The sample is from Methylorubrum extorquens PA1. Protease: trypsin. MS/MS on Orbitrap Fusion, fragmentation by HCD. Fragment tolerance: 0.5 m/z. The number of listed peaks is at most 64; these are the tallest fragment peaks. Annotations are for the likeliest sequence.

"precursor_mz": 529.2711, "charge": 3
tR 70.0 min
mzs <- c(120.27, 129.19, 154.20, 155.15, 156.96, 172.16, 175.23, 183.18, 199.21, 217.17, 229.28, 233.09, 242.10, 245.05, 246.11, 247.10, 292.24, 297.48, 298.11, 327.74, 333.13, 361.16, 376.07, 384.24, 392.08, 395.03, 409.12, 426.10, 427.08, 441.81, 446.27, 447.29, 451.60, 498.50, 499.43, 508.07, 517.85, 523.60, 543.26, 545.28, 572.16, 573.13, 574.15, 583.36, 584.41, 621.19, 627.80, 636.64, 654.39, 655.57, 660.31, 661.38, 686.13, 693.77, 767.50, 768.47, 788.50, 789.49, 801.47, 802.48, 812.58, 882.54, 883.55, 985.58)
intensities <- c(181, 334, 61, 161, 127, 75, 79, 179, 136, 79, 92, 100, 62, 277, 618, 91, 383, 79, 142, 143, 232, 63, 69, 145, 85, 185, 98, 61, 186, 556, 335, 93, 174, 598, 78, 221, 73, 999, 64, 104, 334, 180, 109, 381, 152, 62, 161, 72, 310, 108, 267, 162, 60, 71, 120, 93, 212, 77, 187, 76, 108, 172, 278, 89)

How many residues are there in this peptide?
14 residues.

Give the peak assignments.
175.23	y1 +R
333.13	y3 +AS
446.27	y4 +L
583.36	y5 +H
292.24	y5^2
654.39	y6 +A
327.74	y6^2
767.50	y7 +L
384.24	y7^2
882.54	y8 +D
441.81	y8^2
498.50	y9^2 +I
572.16	y10^2 +F
636.64	y11^2 +E
693.77	y12^2 +D
183.18	b2-NH3
298.11	b3-NH3
426.10	b4-H2O
427.08	b4-NH3
172.16	a2
523.60	precursor-H2O^3
447.29	y4 M+1
584.41	y5 M+1
655.57	y6 M+1

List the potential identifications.
QADEFIDLAHLASR
Match confidence: 99%
Close rivals: -

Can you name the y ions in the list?
y1, y3, y4, y5, y6, y7, y8, y9, y10, y11 and y12.

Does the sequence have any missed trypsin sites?
No site was missed.

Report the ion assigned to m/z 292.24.
m/z 292.24 corresponds to y5^2, i.e. the last 5 residues (HLASR), charge 2+.